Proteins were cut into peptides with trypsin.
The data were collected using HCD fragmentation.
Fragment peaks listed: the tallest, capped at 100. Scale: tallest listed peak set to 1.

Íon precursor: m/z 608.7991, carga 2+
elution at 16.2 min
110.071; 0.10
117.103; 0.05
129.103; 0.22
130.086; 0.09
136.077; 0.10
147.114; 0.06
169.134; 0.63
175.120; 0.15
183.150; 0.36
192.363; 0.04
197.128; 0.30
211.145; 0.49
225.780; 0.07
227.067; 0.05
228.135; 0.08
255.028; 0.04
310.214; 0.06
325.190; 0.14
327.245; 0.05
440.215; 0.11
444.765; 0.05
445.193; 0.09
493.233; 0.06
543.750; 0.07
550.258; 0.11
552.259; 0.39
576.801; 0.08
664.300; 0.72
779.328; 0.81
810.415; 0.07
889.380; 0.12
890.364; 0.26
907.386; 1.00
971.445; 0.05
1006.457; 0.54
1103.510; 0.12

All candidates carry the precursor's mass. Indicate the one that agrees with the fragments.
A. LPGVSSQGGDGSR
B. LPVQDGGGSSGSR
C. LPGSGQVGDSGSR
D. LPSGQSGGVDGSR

LPVQDGGGSSGSR, choice B. Matched fragment ions of the b and y series: 5 for A, 11 for B, 5 for C and 5 for D.

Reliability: 99%
Explained peaks:
- int PV-CO, 169.134
- y(1), 175.120
- a(2), 183.150
- int PV, 197.128
- b(2), 211.145
- int VQ, 228.135
- b(3), 310.214
- int PVQ, 325.190
- int PVQD, 440.215
- y(10)-H2O 2+, 445.193
- y(5), 493.233
- y(12)-NH3 2+, 543.750
- y(6), 550.258
- y(12) 2+, 552.259
- y(8), 664.300
- y(9), 779.328
- y(10)-H2O, 889.380
- y(10)-NH3, 890.364
- y(10), 907.386
- y(11), 1006.457
- y(12), 1103.510